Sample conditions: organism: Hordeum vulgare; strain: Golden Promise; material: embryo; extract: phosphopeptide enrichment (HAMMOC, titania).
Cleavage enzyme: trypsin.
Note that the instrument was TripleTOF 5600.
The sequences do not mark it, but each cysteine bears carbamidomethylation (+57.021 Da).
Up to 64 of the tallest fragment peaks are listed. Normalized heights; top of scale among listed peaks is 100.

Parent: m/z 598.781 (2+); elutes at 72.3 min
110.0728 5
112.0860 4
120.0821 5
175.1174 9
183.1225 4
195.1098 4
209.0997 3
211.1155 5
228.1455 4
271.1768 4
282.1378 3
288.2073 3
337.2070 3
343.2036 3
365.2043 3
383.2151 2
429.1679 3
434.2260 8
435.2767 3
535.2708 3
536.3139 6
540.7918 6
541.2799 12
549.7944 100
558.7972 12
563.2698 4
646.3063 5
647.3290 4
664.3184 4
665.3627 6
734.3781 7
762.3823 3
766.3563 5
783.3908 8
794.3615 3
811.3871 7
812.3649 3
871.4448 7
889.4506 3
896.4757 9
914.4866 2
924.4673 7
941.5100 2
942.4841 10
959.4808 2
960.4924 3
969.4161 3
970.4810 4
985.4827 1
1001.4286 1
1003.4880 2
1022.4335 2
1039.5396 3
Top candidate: RAHS[Phospho]ETFIR, likely / RAHS[Phospho]ETFLR, long shot
The sequence fits with Ile and with Leu.
Matched peaks (first sequence):
- 110.0728: H immonium
- 112.0860: R-NH3 immonium
- 120.0821: F immonium
- 175.1174: y1
- 211.1155: b2-NH3
- 228.1455: b2
- 271.1768: y2-NH3
- 282.1378: b5-H3PO4²⁺
- 288.2073: y2
- 337.2070: a3
- 365.2043: b3
- 434.2260: b4-H3PO4
- 435.2767: y3
- 536.3139: y4
- 549.7944: parent-H3PO4²⁺
- 563.2698: b5-H3PO4
- 664.3184: b6-H3PO4
- 665.3627: y5
- 734.3781: y6-H3PO4
- 811.3871: b7-H3PO4
- 871.4448: y7-H3PO4
- 924.4673: b8-H3PO4
- 942.4841: y8-H3PO4
- 969.4161: y7
- 1022.4335: b8